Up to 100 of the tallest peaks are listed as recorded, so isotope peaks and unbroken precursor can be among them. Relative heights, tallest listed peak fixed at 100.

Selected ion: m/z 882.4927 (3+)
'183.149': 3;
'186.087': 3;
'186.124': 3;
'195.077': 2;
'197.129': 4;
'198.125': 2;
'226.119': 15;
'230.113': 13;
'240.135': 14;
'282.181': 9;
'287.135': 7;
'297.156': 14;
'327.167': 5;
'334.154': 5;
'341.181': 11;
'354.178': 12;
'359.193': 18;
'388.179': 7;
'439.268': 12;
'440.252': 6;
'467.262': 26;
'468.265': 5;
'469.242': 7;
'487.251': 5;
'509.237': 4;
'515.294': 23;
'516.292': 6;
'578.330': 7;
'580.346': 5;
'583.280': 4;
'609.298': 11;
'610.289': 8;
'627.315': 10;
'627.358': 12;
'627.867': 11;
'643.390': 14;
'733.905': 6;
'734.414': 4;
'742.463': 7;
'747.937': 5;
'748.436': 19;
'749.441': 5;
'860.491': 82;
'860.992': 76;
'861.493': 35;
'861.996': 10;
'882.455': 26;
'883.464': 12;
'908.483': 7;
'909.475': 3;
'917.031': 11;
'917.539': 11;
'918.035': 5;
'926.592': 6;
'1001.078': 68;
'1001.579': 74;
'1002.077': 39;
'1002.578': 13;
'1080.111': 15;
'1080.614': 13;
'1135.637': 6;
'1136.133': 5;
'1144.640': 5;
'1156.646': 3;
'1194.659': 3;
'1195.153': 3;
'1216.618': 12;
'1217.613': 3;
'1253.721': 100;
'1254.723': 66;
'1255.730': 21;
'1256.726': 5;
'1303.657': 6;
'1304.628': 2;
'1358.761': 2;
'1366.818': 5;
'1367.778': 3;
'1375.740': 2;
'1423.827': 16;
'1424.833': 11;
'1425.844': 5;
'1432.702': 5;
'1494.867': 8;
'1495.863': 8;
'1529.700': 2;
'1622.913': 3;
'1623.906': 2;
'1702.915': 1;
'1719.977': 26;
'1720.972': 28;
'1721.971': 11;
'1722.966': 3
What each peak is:
  186.087 internal-QG
  186.124 internal-KG
  197.129 internal-PV
  198.125 internal-PQ-CO
  226.119 internal-PQ
  230.113 internal-TQ
  240.135 b3-H2O+
  282.181 internal-PAL
  287.135 internal-TQG
  297.156 internal-PQA
  327.167 internal-GTPA
  341.181 b4-H2O+
  354.178 internal-PQAG
  359.193 b4+
  467.262 internal-PQAGI
  468.265 internal-PQAGI isotope
  469.242 b5-H2O+
  487.251 b5+
  515.294 y5+
  578.330 internal-PALPQA
  627.315 b7-H2O+
  627.358 y12++
  643.390 y6+
  742.463 y7+
  747.937 y15++
  860.491 y17++
  860.992 y17++ isotope
  861.493 y17++ 2nd isotope
  861.996 y17++ 3rd isotope
  908.483 b10-H2O+
  917.031 y18++
  917.539 y18++ isotope
  918.035 y18++ 2nd isotope
  1001.078 y20++
  1001.579 y20++ isotope
  1002.077 y20++ 2nd isotope
  1002.578 y20++ 3rd isotope
  1080.111 y22++
  1080.614 y22++ isotope
  1135.637 y23-NH3++
  1136.133 y23-NH3++ isotope
  1194.659 y24++
  1195.153 y24++ isotope
  1253.721 y12+
  1254.723 y12+ isotope
  1255.730 y12+ 2nd isotope
  1256.726 y12+ 3rd isotope
  1366.818 y13+
  1423.827 y14+
  1424.833 y14+ isotope
  1425.844 y14+ 2nd isotope
  1494.867 y15+
  1495.863 y15+ isotope
  1622.913 y16+
  1623.906 y16+ isotope
  1719.977 y17+
  1720.972 y17+ isotope
  1721.971 y17+ 2nd isotope
  1722.966 y17+ 3rd isotope
Potential peptides:
1. GSITQGTPALPQAGIPTEALVKGPVSR - 0.99
Mods: none; Chemical formula: C116H197N33O37; Calculated monoisotopic mass: 2644.4548 Da; Explained intensity: 83%; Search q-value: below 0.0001

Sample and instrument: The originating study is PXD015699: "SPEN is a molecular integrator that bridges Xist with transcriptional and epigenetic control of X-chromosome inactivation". Sampled organism(s): Mus musculus. Recorded for this sample: material: nuclear extract; extract: GFP-trap immunoprecipitate. Cleavage enzyme: trypsin. The fragmentation method was HCD, and the measurements were made on Q Exactive HF-X.